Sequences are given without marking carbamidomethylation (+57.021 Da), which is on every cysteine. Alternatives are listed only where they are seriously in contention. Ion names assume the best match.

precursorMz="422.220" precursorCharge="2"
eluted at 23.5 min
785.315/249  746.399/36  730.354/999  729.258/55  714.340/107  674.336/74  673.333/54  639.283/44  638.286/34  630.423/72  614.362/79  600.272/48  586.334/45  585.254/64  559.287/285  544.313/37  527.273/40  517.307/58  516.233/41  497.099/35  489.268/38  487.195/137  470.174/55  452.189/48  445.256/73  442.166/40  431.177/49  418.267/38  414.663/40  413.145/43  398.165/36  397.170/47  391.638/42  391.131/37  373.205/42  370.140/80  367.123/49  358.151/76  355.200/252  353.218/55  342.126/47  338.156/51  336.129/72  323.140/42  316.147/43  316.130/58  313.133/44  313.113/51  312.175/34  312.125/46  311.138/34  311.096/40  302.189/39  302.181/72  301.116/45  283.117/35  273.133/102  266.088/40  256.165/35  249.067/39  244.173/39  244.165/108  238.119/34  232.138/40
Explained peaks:
* 244.165 = y2 +PK
* 373.205 = y3 +E
* 559.287 = y4 +W
* 673.333 = y5 +N
* 730.354 = y6 +G
* 600.272 = b5
* 355.200 = y3-H2O
* 358.151 = int. GNW
* 487.195 = int. GNWE
Proposed peptides:
* IGNWEPK [very high]
Modifications: none; Molecular formula: C39H58N10O11; Calculated mass: 842.4287 Da; Explained intensity: 41%; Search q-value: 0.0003; Protein: Multimodular transpeptidase-transglycosylase PbpX (pbpX, A0A0H3C6C5); Residues the ladder does not order: P6-K7

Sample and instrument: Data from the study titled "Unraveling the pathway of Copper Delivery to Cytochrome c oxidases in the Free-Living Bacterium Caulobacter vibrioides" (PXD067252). The sample was taken from Caulobacter vibrioides NA1000. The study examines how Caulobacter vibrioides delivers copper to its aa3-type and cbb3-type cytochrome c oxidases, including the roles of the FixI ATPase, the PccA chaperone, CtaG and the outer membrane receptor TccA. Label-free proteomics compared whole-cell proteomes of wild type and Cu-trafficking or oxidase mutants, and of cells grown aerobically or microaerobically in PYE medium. Recorded for this sample: strain: NA1000; material: whole cells. Enzyme: trypsin. Mass spectrometer used: timsTOF Pro.